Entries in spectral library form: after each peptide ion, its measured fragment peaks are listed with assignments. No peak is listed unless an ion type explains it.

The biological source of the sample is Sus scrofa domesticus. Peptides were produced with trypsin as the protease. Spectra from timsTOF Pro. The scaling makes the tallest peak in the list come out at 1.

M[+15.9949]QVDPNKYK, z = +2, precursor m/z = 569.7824
259.075  0.12 (b(2)-NH3)
276.099  0.09 (b(2))
292.164  0.05 (y(2)-H2O)
340.197  0.20 (int PNK)
375.171  0.16 (b(3))
426.198  0.15 (b(4)-CH4SO)
438.269  0.10 (y(3))
455.222  0.06 (int DPNK)
487.260  0.05 (y(8)-H2O²⁺)
490.196  0.13 (b(4))
503.260  0.09 (int PNKY)
537.781  0.54 (precursor-CH4SO²⁺)
552.316  0.09 (y(4))
560.777  0.03 (precursor-H2O²⁺)
649.367  1.00 (y(5))
764.394  0.68 (y(6))
829.389  0.08 (b(7))
863.461  0.58 (y(7))
991.517  0.14 (y(8))
Certainty: 99%

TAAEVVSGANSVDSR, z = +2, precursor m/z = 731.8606
262.153  0.11 (y(2))
300.159  0.06 (int AEV)
345.179  0.06 (a(4))
373.174  0.27 (b(4))
377.173  0.05 (y(3))
472.240  0.36 (b(5))
476.241  0.03 (y(4))
543.315  0.04 (a(6))
571.312  0.25 (b(6))
630.344  0.05 (a(7))
636.822  0.14 (y(13)-H2O²⁺)
640.328  0.07 (b(7)-H2O)
645.824  0.05 (y(13)²⁺)
658.338  0.07 (b(7))
672.816  0.11 (y(14)-NH3²⁺)
677.319  0.16 (y(6))
722.859  0.22 (precursor-H2O²⁺)
748.363  0.06 (y(7))
768.384  0.04 (b(9)-H2O)
786.408  0.03 (b(9))
805.382  0.64 (y(8))
892.412  1.00 (y(9))
991.477  0.73 (y(10))
1090.570  0.09 (y(11))
1219.599  0.04 (y(12))
Certainty: 99%

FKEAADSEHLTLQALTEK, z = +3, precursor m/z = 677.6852
258.146  0.11 (y(2)-H2O)
272.122  0.17 (int EAA)
377.200  0.11 (y(3))
401.732  0.16 (y(7)²⁺)
490.285  0.10 (y(4))
508.229  0.27 (b(9)²⁺)
561.326  0.51 (y(5))
577.329  0.32 (y(10)²⁺)
628.660  0.61 (y(17)³⁺)
672.016  0.46 (precursor-NH3³⁺)
689.383  0.30 (y(6))
805.420  0.12 (y(15)-NH3²⁺)
813.915  0.15 (y(15)²⁺)
869.443  0.22 (b(16)-H2O²⁺)
903.507  0.44 (y(8))
942.490  0.11 (y(17)²⁺)
1016.599  0.21 (y(9))
1369.719  0.15 (y(12))
1755.875  1.00 (b(16))
Certainty: 99%

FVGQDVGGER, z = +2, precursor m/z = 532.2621
301.113  0.06 (int GQD)
418.203  0.15 (y(4))
432.221  0.05 (b(4))
517.276  0.37 (y(5))
632.300  0.17 (y(6))
760.358  0.07 (b(8))
817.381  1.00 (y(8))
916.450  0.09 (y(9))
Certainty: 99%

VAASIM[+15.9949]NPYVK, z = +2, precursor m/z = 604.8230
474.234  0.07 (int NPYV)
484.252  0.21 (y(8)²⁺)
506.294  0.07 (y(4))
519.772  0.08 (y(9)²⁺)
546.286  0.10 (y(10)-H2O²⁺)
555.289  0.22 (y(10)²⁺)
555.791  0.28 (y(10)²⁺ iso1)
589.299  0.07 (b(6))
620.345  0.24 (y(5))
703.352  0.13 (b(7))
767.379  1.00 (y(6))
880.471  0.32 (y(7))
963.466  0.12 (b(9))
967.475  0.90 (y(8))
1038.532  0.27 (y(9))
1044.527  0.07 (b(10)-H2O)
1109.563  0.20 (y(10))
Certainty: 99%